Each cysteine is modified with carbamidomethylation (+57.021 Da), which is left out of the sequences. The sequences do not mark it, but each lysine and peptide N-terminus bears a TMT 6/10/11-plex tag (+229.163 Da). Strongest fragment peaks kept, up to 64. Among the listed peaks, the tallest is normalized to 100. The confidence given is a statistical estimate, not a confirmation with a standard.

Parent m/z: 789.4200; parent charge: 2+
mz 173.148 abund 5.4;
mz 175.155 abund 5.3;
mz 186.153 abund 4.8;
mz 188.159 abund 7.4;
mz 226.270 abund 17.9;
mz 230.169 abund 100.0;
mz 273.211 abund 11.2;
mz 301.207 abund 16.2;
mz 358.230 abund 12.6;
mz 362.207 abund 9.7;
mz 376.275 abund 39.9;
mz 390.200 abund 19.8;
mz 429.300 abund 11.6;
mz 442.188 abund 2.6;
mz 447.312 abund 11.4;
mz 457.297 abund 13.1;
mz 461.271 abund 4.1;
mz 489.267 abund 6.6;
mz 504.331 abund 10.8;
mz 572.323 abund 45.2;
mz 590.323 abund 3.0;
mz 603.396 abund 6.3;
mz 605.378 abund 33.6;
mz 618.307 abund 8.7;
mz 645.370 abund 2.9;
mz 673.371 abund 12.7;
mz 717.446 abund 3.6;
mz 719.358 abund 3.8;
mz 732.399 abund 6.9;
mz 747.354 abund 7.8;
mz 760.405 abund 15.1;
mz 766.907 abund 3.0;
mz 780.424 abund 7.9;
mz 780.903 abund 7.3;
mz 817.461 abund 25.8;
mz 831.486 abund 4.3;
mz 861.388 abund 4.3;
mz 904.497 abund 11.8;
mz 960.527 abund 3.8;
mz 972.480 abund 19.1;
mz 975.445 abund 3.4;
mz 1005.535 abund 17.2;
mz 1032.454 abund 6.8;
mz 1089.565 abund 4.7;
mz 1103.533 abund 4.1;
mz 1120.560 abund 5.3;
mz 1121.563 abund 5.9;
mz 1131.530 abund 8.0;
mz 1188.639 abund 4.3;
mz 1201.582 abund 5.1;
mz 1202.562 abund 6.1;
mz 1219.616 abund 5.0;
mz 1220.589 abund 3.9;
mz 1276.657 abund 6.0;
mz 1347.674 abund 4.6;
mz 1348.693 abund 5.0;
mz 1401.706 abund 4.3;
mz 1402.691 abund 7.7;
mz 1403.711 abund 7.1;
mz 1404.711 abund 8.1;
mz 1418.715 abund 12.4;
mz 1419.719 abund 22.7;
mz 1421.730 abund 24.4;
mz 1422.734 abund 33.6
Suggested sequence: CVEENNGVAK (99%)
Modified residues: only the fixed ones | Precursor error: -1.9 ppm | Explained intensity: 39% | Bond coverage: 9 of 9 | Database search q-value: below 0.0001 | Protein: Neutral amino acid transporter B(0) (SLC1A5, Q15758) | Location: 363-372 | Species: Homo sapiens | Measured neutral mass: 1576.825 Da | Residues whose order the peaks leave open: none
Assignments: 376.275 [y1 +K]; 447.312 [y2 +A]; 603.396 [y4 +GV]; 717.446 [y5 +N]; 831.486 [y6 +N]; 960.527 [y7 +E]; 1089.565 [y8 +E]; 1188.639 [y9 +V]; 390.200 [b1 +C]; 489.267 [b2 +V]; 618.307 [b3 +E]; 747.354 [b4 +E]; 861.388 [b5 +N]; 975.445 [b6 +N]; 1032.454 [b7 +G]; 1131.530 [b8 +V]; 1202.562 [b9 +A]; 429.300 [y2-H2O]; 362.207 [a1]; 461.271 [a2]; 590.323 [a3]; 719.358 [a4]; 1103.533 [a8]; 780.424 [p-H2O++]; 780.903 [p-NH3++]; 230.169 [tag ion]

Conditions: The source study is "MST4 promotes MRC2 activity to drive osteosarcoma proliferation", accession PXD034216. The sample comes from Homo sapiens. Sample conditions: strain: SaOS-2; material: osteosarcoma cells; tmt mix: MST4 overexpression and empty vector control, three replicates each. The protease used was trypsin. Fragmentation: HCD; instrument: Orbitrap Fusion.